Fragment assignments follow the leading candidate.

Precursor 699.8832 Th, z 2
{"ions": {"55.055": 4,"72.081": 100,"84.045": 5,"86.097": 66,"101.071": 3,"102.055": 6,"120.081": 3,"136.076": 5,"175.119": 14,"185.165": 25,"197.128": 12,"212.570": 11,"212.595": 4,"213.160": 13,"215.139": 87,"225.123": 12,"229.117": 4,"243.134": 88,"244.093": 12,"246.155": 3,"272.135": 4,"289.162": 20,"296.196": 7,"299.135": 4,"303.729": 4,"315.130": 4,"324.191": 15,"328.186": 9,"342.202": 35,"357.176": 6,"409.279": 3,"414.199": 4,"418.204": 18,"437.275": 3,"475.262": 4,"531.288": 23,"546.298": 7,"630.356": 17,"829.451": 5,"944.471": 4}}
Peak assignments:
72.081,imm V
243.134,b2
215.139,a2
86.097,imm L/I
342.202,b3
185.165,int. IV-CO
531.288,y4
289.162,y2
418.204,y3
630.356,y5
324.191,b3-H2O
175.119,y1
213.160,int. IV
244.093,int. DQ
225.123,b2-H2O
328.186,int. VID
102.055,a1
357.176,int. IDQ
829.451,y7
84.045,imm E-H2O
229.117,int. ID
315.130,int. DQA
414.199,int. DQAV
944.471,y8
272.135,y2-NH3
437.275,b4-H2O
101.071,imm Q
Candidates, best first:
* EIVIDQAVIENR: almost certain
Modified residues: none
Molecular formula: C60H103N17O21
Calculated mass: 1397.7514 Da
Precursor error: +0.3 ppm
Share of listed intensity explained: 89%
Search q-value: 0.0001

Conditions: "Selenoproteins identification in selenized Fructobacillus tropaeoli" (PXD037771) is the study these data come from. Sample: Fructobacillus tropaeoli. Sample conditions: strain: CRL 2034; material: cell-free extract; medium: MRSf; time: 24 h growth; extract: size-exclusion chromatography selenium peak fraction, trypsin digest. Enzyme: trypsin. Instrument used: Q Exactive HF. Fragmentation used: HCD.